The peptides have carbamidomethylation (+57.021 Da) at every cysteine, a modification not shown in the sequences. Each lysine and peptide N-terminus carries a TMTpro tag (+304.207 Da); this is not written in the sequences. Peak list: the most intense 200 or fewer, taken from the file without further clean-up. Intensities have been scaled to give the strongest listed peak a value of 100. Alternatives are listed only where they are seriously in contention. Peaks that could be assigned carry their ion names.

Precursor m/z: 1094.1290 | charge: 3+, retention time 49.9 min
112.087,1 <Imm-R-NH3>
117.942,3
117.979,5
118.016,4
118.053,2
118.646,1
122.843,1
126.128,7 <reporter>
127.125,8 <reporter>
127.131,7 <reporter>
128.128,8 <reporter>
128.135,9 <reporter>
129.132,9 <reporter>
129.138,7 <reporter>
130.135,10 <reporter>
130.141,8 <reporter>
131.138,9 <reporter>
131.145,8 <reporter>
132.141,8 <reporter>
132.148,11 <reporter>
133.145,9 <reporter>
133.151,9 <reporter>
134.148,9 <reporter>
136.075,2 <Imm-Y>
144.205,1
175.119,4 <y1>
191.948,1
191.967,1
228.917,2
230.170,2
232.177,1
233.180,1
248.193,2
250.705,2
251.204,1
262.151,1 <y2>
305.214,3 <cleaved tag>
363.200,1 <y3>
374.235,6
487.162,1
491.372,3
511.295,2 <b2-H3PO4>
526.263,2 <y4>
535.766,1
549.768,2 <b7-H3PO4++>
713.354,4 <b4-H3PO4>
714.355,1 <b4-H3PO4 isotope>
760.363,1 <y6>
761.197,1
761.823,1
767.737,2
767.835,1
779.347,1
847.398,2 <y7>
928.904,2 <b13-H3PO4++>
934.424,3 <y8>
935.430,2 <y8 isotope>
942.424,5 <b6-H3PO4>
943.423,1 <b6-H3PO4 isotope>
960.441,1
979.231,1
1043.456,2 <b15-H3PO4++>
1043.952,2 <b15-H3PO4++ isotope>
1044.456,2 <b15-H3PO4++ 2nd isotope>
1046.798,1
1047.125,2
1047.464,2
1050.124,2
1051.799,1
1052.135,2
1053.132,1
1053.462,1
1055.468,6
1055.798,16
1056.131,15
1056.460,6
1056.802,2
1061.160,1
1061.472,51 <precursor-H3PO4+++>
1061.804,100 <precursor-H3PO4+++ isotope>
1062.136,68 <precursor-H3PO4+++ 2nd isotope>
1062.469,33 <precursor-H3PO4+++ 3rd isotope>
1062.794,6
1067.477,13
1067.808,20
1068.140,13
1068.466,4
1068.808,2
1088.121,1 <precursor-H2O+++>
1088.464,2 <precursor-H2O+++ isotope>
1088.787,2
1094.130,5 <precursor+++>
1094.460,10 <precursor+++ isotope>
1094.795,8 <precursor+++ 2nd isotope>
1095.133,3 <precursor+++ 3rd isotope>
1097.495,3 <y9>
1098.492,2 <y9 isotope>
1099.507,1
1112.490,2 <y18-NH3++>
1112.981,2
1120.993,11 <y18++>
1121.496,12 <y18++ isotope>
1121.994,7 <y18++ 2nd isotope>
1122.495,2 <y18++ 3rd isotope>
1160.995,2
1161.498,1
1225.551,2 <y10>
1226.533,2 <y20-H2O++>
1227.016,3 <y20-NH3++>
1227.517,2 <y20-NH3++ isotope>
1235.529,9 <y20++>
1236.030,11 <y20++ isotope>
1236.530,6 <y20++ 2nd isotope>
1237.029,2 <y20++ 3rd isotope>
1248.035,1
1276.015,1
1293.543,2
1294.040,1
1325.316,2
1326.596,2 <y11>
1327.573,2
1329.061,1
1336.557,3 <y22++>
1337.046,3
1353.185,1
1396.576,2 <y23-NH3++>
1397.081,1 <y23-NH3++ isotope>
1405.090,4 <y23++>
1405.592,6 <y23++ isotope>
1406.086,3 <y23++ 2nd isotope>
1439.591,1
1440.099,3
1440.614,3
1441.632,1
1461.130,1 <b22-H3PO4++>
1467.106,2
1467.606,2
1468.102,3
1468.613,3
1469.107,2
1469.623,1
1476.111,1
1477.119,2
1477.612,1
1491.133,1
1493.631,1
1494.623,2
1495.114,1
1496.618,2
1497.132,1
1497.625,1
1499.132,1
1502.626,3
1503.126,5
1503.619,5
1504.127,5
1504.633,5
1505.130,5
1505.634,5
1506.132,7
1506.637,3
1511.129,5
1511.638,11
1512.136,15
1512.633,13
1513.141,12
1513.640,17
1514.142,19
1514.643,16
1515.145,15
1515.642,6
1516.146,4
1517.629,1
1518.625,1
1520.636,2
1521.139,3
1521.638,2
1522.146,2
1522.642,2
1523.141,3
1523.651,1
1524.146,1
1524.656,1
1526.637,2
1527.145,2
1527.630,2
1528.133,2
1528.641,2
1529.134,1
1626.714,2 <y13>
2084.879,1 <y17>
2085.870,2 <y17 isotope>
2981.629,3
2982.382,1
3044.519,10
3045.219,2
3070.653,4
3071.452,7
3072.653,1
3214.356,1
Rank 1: S(ph)HSDNDRPNCSWNTQYSSAYYTSR
Match confidence: 98%
Monoisotopic mass: 3279.3638 Da; Bonds covered: 16 of 23; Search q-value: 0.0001; Source protein: Isoform 3 of Serine/arginine-rich splicing factor 10 (Srsf10, Q9R0U0-3); Position in protein: 158-181; Species: Mus musculus; Neutral mass: 3279.365 Da

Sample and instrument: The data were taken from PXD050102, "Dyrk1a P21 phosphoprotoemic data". The origin of the sample is Mus musculus. Sample details: material: whole brain; time: postnatal day 21; extract: phosphopeptide immunoaffinity enrichment. The proteins underwent trypsin digestion. MS2 spectra: HCD, acquired on Orbitrap Fusion.